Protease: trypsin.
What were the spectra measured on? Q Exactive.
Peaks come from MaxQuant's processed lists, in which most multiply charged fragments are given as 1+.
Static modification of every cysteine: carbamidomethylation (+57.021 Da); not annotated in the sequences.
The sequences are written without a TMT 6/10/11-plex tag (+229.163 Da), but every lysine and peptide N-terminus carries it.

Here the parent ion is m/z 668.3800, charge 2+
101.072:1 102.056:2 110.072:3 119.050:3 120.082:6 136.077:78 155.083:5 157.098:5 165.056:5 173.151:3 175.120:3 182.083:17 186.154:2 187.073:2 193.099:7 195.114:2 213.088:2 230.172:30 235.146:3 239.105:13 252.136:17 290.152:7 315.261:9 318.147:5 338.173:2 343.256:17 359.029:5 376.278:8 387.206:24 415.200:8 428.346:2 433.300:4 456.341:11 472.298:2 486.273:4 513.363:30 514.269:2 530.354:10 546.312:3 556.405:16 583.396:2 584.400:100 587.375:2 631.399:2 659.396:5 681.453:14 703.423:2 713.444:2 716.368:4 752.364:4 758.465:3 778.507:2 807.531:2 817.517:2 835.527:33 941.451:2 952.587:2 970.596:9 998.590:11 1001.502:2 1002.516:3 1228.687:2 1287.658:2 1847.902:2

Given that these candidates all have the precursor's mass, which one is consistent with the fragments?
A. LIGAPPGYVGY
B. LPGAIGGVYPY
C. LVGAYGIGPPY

The answer is A. Counting the matched b and y ions gives 12 for A, 3 for B and 2 for C.

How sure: 99%
Annotated peaks:
136.077  imm. Y
155.083  int(PG)
157.098  int(VG)
182.083  y1
195.114  int(PP)
230.172  intact tag
239.105  y2
252.136  int(PPG)
315.261  a1
318.147  int(PGY)
338.173  y3
343.256  b1
415.200  int(PPGY)
428.346  a2
456.341  b2
513.363  b3
514.269  int(PPGYV)
556.405  a4
584.400  b4
681.453  b5
752.364  y7
778.507  b6
807.531  a7
817.517  b7-H2O
835.527  b7
970.596  a8
998.590  b8